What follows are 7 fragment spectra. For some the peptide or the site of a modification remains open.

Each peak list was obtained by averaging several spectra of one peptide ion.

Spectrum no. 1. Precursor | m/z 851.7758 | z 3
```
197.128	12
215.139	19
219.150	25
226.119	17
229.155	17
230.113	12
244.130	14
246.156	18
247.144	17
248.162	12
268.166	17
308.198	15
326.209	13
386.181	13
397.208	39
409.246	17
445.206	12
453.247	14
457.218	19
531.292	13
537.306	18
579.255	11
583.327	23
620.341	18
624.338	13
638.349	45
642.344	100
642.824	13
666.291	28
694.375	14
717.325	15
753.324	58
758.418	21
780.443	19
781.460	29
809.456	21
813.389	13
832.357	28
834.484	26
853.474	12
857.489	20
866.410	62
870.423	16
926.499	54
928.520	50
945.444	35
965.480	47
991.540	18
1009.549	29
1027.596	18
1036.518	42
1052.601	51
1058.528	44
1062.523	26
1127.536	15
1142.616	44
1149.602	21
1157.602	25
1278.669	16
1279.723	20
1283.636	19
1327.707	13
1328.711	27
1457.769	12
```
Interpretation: MIQRDPELSGVGLVILDEFHER
Assignment confidence: 0.90
Assignments: int(SGV-H2O) (226.119) | int(SGV) (244.130) | b12^2 (642.344) | y5 (717.325) | y6 (832.357) | b7 (870.423) | y7 (945.444) | b8-H2O (965.480) | y8 (1058.528) | b10 (1127.536) | y9 (1157.602) | b12 (1283.636) | y11 (1327.707)

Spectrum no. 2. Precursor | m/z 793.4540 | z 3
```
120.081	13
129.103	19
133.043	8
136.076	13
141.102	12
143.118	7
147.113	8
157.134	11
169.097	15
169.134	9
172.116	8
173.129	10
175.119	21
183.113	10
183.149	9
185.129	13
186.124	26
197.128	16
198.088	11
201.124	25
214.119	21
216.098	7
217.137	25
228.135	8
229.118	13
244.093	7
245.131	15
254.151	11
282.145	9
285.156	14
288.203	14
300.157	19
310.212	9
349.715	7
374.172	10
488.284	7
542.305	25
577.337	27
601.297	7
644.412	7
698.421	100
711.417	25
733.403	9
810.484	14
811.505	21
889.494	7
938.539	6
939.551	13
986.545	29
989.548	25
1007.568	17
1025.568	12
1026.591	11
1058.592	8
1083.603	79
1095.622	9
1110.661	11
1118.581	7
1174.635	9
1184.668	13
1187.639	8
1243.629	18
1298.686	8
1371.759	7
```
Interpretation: MLENLGKPVIVTGSQIPLAELR
Assignment confidence: 0.99
Assignments: int(LA-CO) (157.134) | int(PV-CO) (169.134) | int(VT-CO) (173.129) | y1 (175.119) | int(VT-H2O) (183.113) | int(LA) (185.129) | int(GK) (186.124) | int(PV) (197.128) | int(SQ-H2O) (198.088) | int(VT) (201.124) | int(SQ) (216.098) | a2 (217.137) | int(NL) (228.135) | int(EN) (244.093) | b2 (245.131) | int(NLG) (285.156) | y2 (288.203) | int(PVI) (310.212) | y6^2 (349.715) | b3 (374.172) | y4 (488.284) | y10^2 (542.305) | b5 (601.297) | y6 (698.421) | y7 (811.505) | b17^2 (889.494) | y8 (939.551) | y9 (1026.591) | y20-H2O^2 (1058.592) | y10 (1083.603) | b10 (1095.622) | y11 (1184.668)

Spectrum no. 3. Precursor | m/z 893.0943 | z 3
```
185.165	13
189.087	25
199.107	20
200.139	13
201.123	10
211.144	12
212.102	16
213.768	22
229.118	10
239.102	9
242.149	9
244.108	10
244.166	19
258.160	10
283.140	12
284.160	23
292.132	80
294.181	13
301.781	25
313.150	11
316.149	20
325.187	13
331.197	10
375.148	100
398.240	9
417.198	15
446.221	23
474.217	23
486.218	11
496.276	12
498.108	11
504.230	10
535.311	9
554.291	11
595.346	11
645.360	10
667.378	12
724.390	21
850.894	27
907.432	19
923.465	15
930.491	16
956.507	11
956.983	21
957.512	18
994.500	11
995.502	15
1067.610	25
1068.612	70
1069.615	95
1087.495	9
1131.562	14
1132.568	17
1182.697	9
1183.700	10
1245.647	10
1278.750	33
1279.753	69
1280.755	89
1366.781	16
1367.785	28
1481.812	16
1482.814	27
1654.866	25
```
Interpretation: MGWVPPMGSHSDALTHVANGQIVIC(cam)
Assignment confidence: 0.60
Assignments: y2 (292.132) | b3 (375.148) | a4 (446.221) | b4 (474.217) | y9-NH3 (956.507) | b21^2 (1087.495)

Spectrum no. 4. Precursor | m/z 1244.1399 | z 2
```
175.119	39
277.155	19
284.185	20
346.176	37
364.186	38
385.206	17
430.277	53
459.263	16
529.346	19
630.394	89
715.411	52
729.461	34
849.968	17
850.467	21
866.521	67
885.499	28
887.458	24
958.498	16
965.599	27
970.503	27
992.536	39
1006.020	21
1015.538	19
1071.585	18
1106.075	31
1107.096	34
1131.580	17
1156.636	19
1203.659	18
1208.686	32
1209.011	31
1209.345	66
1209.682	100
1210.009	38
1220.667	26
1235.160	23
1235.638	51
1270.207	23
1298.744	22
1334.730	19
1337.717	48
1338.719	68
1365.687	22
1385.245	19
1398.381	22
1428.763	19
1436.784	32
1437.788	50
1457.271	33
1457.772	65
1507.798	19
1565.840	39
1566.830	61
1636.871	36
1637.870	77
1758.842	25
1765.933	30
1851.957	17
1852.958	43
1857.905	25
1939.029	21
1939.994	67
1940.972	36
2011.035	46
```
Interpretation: LYSIASSQAEVEN(deam)EVHVTVGVVR
Assignment confidence: 0.99
Assignments: y1 (175.119) | b2 (277.155) | b3-H2O (346.176) | b3 (364.186) | y4 (430.277) | b4-H2O (459.263) | y5 (529.346) | y6 (630.394) | y7 (729.461) | y8 (866.521) | y9 (965.599) | y18^2 (970.503) | y19^2 (1006.020) | y21^2 (1106.075) | b11-H2O (1131.580) | y11 (1209.682) | precursor-H2O^2 (1235.160) | precursor-NH3^2 (1235.638) | y12 (1338.719) | y13 (1437.788) | y14 (1566.830) | y15 (1637.870) | b16 (1758.842) | y16 (1765.933) | y17 (1852.958) | b17 (1857.905) | y18 (1939.994) | b18-H2O (1940.972) | y19 (2011.035)

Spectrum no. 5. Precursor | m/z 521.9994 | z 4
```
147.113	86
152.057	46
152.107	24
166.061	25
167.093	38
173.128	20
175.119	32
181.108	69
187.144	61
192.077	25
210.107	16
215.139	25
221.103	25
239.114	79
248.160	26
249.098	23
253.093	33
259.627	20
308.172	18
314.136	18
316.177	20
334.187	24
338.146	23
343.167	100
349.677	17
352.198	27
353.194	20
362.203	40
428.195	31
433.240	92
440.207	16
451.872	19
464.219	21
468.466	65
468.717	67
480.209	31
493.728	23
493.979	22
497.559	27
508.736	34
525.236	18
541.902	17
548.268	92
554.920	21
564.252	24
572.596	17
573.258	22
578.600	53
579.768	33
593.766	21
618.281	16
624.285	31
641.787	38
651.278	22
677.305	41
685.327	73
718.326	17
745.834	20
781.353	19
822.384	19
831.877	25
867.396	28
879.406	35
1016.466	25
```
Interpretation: LTHATAHAHEHGHHDAGGTK
Assignment confidence: 0.99
Assignments: y1 (147.113) | a2 (187.144) | b2 (215.139) | int(TH-H2O) (221.103) | int(TH) (239.114) | y2 (248.160) | int(HD) (253.093) | b3-H2O (334.187) | int(AHE) (338.146) | y7^2 (343.167) | b3 (352.198) | y4 (362.203) | y12^3 (428.195) | y5 (433.240) | y9^2 (440.207) | y13^3 (451.872) | y18^4 (468.466) | y18^4 M+1 (468.717) | y19^4 (493.728) | y19^4 M+1 (493.979) | y14^3 (497.559) | y10^2 (508.736) | y6 (548.268) | y16^3 (554.920) | y11-H2O^2 (564.252) | y11^2 (573.258) | y17^3 (578.600) | y18^3 (624.285) | y12^2 (641.787) | y13^2 (677.305) | y7 (685.327) | y14^2 (745.834) | y15^2 (781.353) | y8 (822.384) | y16^2 (831.877) | y17^2 (867.396) | y9 (879.406) | y10 (1016.466)

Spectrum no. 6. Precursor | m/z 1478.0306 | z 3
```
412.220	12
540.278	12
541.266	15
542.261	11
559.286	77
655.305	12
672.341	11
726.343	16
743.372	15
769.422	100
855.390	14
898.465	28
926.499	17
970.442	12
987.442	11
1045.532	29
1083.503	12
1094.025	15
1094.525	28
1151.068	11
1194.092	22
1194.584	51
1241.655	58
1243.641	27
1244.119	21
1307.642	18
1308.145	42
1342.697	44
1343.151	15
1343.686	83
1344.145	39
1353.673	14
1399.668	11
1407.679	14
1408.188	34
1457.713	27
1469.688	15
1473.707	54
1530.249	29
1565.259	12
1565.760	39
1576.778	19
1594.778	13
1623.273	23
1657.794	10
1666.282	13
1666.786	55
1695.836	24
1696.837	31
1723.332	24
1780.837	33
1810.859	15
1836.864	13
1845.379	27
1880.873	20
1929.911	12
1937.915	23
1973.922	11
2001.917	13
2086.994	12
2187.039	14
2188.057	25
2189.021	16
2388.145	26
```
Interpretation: LNTTGANAEDLSDALMEAGAVSITFQ(deam)DTHDTPVFEPLPGETR
Assignment confidence: 0.99
Assignments: b4-H2O (412.220) | b6-H2O (540.278) | b6-NH3 (541.266) | y5-NH3 (542.261) | y5 (559.286) | b7-NH3 (655.305) | b7 (672.341) | b8-NH3 (726.343) | b8 (743.372) | y7 (769.422) | b9-NH3 (855.390) | y8 (898.465) | y17^2 (970.442) | b10 (987.442) | y9 (1045.532) | b11-NH3 (1083.503) | y19^2 (1094.525) | y20^2 (1151.068) | y21^2 (1194.584) | y11 (1241.655) | y22^2 (1244.119) | y24^2 (1308.145) | y12 (1342.697) | y25^2 (1343.686) | y26-NH3^2 (1399.668) | y26^2 (1408.188) | y13 (1457.713) | b15-NH3 (1469.688) | y27^2 (1473.707) | y28^2 (1530.249) | y29^2 (1565.760) | y14-H2O (1576.778) | y14 (1594.778) | y30^2 (1623.273) | y31-H2O^2 (1657.794) | y31^2 (1666.786) | y15 (1695.836) | y15 M+1 (1696.837) | y32^2 (1723.332) | y33^2 (1780.837) | y16 (1810.859) | y34-NH3^2 (1836.864) | y34^2 (1845.379) | b36^2 (1880.873) | y36^2 (1937.915) | y38^2 (2001.917) | y18 (2086.994) | y19 (2188.057) | y21 (2388.145)

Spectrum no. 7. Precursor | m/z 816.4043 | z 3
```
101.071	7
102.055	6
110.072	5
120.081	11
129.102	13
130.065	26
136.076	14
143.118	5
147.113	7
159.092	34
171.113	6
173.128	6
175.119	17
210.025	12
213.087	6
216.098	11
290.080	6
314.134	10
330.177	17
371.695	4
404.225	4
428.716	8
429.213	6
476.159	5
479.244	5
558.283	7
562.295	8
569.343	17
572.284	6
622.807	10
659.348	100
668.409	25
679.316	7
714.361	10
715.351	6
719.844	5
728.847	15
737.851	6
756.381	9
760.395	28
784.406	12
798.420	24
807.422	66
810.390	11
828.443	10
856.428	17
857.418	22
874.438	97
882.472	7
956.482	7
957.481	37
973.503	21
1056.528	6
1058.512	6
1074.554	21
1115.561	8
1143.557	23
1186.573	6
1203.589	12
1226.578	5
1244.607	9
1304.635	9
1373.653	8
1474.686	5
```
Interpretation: LREAVVC(cam)EWTETVNTPSAQTR
Assignment confidence: 0.99
Assignments: Q immonium (101.071) | E immonium (102.055) | int(AV-CO) (143.118) | W immonium (159.092) | int(AV) (171.113) | y1 (175.119) | int(NT) (216.098) | int(C(cam)E) (290.080) | y6^2 (330.177) | y7-H2O^2 (371.695) | y3 (404.225) | y8-H2O^2 (428.716) | y8-NH3^2 (429.213) | int(C(cam)EW) (476.159) | b8^2 (479.244) | y5 (562.295) | b5 (569.343) | b9^2 (572.284) | b10^2 (622.807) | y6 (659.348) | b6 (668.409) | b12-H2O^2 (728.847) | b12^2 (737.851) | y7 (760.395) | y14^2 (810.390) | b7 (828.443) | y8-H2O (856.428) | y8-NH3 (857.418) | y8 (874.438) | y9-NH3 (956.482) | b8 (957.481) | y9 (973.503) | y10 (1074.554) | a9 (1115.561) | b9 (1143.557) | y11-NH3 (1186.573) | y11 (1203.589) | b10 (1244.607) | y12 (1304.635) | b11 (1373.653) | b12 (1474.686)

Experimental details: Derived from Escherichia coli. Fragmentation was done with HCD.